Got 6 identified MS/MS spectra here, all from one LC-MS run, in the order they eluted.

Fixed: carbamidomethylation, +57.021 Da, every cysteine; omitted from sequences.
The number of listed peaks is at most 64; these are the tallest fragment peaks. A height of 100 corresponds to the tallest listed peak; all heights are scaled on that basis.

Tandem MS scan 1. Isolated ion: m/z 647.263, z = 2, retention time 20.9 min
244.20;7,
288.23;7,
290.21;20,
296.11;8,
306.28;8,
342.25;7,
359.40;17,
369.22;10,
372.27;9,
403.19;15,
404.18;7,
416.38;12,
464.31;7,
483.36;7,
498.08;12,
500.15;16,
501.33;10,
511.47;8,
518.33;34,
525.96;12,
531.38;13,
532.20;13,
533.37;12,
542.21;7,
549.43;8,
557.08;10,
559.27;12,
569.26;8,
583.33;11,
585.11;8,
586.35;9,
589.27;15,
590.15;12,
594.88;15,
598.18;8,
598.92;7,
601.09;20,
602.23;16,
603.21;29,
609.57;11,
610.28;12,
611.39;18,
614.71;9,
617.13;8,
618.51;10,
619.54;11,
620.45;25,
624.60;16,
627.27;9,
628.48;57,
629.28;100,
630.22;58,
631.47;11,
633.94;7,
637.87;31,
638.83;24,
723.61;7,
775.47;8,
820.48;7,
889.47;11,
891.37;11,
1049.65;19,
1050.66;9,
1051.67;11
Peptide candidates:
1. NECNENELDR as its M+1 isotope | confident, 98%
Theoretical neutral mass: 1291.5099 Da; Intensity explained: 29%
Interpreted peaks: 244.20 -> b2; 290.21 -> y2; 403.19 -> y3; 500.15 -> b4-H2O; 518.33 -> b4; 532.20 -> y4; 629.28 -> b5-H2O; 637.87 -> precursor-H2O++; 775.47 -> y6; 889.47 -> y7; 1049.65 -> y8; 1050.66 -> y8 iso1

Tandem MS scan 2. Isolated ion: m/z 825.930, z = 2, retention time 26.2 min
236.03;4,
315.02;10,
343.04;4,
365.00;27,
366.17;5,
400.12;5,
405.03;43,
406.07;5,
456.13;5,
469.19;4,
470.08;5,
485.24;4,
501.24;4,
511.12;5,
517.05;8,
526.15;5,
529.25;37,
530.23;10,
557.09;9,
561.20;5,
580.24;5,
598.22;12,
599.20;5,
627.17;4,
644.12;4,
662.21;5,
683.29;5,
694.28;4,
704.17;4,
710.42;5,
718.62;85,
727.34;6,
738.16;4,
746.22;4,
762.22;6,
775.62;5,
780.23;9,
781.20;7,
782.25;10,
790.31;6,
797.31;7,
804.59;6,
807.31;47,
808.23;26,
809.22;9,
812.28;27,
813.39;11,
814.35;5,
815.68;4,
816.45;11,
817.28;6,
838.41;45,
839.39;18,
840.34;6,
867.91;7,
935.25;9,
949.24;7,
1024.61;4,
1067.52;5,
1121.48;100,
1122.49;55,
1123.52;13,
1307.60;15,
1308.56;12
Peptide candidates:
1. TIKGEPGEPGSAGPAGPK as its M+1 isotope | confident, 99%
Theoretical neutral mass: 1648.8420 Da; Intensity explained: 56%
Interpreted peaks: 343.04 -> b3; 400.12 -> b4; 469.19 -> y5; 501.24 -> a5; 526.15 -> y6; 529.25 -> b5; 530.23 -> b5 iso1; 561.20 -> y13++; 580.24 -> y7-NH3; 598.22 -> a6; 683.29 -> b7; 718.62 -> y16++; 812.28 -> b8; 813.39 -> b8 iso1; 816.45 -> precursor-H2O++; 838.41 -> y10; 839.39 -> y10 iso1; 1024.61 -> y12; 1121.48 -> y13; 1122.49 -> y13 iso1; 1307.60 -> y15; 1308.56 -> y15 iso1

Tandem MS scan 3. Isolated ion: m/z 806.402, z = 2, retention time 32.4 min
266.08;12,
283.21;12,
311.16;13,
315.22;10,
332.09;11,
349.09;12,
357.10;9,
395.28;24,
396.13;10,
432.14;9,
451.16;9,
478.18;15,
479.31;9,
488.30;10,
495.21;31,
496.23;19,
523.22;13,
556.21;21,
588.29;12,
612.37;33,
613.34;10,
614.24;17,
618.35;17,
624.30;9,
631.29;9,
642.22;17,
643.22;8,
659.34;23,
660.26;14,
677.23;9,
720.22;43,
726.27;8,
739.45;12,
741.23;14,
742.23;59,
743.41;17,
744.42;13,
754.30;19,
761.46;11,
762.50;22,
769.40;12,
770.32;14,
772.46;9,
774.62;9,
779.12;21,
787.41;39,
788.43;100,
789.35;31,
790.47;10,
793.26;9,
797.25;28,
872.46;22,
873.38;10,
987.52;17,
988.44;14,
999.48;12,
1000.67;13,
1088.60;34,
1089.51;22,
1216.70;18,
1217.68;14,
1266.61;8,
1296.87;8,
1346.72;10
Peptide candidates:
1. GAHEKTDEMPAVAVR as its M+1 isotope | confident, 99%
Theoretical neutral mass: 1609.7882 Da; Intensity explained: 34%
Interpreted peaks: 266.08 -> b3; 395.28 -> b4; 495.21 -> a5; 523.22 -> b5; 612.37 -> y6; 613.34 -> y6 iso1; 624.30 -> b6; 739.45 -> b7; 742.23 -> y13++; 743.41 -> y7; 872.46 -> y8; 873.38 -> y8 iso1; 987.52 -> y9; 999.48 -> b9; 1088.60 -> y10; 1089.51 -> y10 iso1; 1216.70 -> y11; 1217.68 -> y11 iso1; 1266.61 -> b12

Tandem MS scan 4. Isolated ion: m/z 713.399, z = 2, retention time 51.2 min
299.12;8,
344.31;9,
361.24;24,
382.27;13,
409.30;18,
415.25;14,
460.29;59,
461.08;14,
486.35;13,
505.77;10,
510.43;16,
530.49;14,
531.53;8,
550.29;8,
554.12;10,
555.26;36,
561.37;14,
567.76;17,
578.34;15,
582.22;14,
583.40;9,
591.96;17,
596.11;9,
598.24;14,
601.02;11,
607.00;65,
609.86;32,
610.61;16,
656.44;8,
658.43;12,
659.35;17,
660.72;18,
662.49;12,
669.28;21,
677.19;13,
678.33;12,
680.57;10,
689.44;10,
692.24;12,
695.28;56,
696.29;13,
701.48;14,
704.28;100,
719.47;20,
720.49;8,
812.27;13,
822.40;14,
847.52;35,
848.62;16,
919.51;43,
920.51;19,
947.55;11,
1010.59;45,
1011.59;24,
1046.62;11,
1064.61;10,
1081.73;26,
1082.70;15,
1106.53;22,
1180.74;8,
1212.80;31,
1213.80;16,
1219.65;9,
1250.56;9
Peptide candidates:
1. IVMAYQGTTVTIK as its M+1 isotope | confident, 99%
Theoretical neutral mass: 1423.7745 Da; Intensity explained: 51%
Interpreted peaks: 344.31 -> b3; 361.24 -> y3; 415.25 -> b4; 460.29 -> y4; 505.77 -> y9++; 550.29 -> a5; 561.37 -> y5; 578.34 -> b5; 607.00 -> y11++; 656.44 -> y12++; 662.49 -> y6; 689.44 -> b6-NH3; 701.48 -> y7-H2O; 704.28 -> precursor-H2O++; 719.47 -> y7; 720.49 -> y7 iso1; 847.52 -> y8; 848.62 -> y8 iso1; 947.55 -> b9-H2O; 1010.59 -> y9; 1011.59 -> y9 iso1; 1046.62 -> b10-H2O; 1064.61 -> b10; 1081.73 -> y10; 1082.70 -> y10 iso1; 1212.80 -> y11; 1213.80 -> y11 iso1

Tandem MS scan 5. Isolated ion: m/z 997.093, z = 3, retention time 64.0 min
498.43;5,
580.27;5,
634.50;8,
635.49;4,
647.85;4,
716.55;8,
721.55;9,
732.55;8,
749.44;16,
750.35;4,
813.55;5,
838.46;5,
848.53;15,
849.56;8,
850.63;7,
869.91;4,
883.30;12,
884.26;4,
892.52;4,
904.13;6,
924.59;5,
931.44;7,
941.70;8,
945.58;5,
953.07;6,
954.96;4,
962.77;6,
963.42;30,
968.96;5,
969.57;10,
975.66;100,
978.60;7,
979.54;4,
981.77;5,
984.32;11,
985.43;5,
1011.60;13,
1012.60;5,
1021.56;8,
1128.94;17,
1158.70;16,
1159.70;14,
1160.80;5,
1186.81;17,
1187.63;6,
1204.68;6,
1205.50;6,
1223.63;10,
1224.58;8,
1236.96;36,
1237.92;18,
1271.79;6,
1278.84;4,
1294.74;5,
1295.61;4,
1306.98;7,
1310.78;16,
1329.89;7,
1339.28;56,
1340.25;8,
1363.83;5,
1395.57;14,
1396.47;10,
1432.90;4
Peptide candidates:
1. TPLGFTDCESDAM(ox)DCLFYVDETEKK as its M+2 isotope | confident, 99%
Theoretical neutral mass: 2986.2558 Da; Intensity explained: 40%
Interpreted peaks: 498.43 -> b5-H2O; 634.50 -> y5; 635.49 -> y5 iso1; 647.85 -> b12++; 716.55 -> y11++; 721.55 -> b13++; 732.55 -> b7; 749.44 -> y6; 750.35 -> y6 iso1; 848.53 -> y7; 849.56 -> y7 iso1; 883.30 -> y14++; 892.52 -> b8; 984.32 -> y16++; 1011.60 -> y8; 1012.60 -> y8 iso1; 1021.56 -> b9; 1128.94 -> y18++; 1158.70 -> y9; 1159.70 -> y9 iso1; 1223.63 -> b11; 1224.58 -> b11 iso1; 1236.96 -> y20++; 1271.79 -> y10; 1294.74 -> b12; 1295.61 -> b12 iso1; 1395.57 -> y23++

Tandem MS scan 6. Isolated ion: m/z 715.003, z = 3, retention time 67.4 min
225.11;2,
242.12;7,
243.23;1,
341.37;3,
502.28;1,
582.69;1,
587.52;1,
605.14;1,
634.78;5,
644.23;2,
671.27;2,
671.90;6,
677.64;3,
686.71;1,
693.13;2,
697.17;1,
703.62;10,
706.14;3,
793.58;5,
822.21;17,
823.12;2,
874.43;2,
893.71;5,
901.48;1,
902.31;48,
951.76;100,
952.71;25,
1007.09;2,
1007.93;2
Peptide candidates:
1. LQVCGGELIDALTEHCGDR | probable, 90%
Theoretical neutral mass: 2141.9834 Da; Intensity explained: 70%
Interpreted peaks: 225.11 -> b2-NH3; 242.12 -> b2; 341.37 -> b3; 644.23 -> y5; 793.58 -> y14++; 822.21 -> y15++; 902.31 -> y16++; 951.76 -> y17++

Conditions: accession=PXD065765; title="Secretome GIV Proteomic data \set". Sample origin: Grouper iridovirus. Three biological replicates of infected-cell supernatant were analysed; no uninfected control runs are included. Sample conditions: strain: grouper kidney (GK) cell line; material: culture supernatant (secretome); treatment: Grouper iridovirus infection; dose: MOI 0.1; time: 24 hours post infection; extract: 0.1 µm filtered, 3 kDa concentrated supernatant proteins. For digestion, trypsin was used. Precursors were fragmented using CID; instrument: LTQ Orbitrap Velos. Fragment m/z values are accurate only to about 0.5.